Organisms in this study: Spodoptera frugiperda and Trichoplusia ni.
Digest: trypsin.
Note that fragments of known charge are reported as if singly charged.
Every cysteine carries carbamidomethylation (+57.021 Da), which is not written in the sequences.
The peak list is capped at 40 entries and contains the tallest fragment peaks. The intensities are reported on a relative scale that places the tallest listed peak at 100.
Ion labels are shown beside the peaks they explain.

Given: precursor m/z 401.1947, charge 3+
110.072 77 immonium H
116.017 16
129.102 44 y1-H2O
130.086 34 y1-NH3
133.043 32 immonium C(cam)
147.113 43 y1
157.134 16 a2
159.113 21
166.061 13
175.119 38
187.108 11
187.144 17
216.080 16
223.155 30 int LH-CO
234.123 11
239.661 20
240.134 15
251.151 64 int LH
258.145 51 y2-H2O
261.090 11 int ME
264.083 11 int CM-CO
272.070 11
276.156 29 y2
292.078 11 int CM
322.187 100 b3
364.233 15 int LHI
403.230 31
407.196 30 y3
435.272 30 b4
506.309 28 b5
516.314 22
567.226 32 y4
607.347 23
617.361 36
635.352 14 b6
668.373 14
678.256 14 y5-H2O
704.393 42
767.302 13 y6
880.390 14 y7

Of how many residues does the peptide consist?
Number of residues: 10.

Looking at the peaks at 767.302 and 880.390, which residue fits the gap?
That is a gap of 113.088, so it matches leucine or isoleucine (L/I) (residue mass 113.084).

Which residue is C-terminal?
Lysine, written K.

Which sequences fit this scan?
  ALHIAECMEK - 99%

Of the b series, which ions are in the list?
b3, b4, b5 and b6.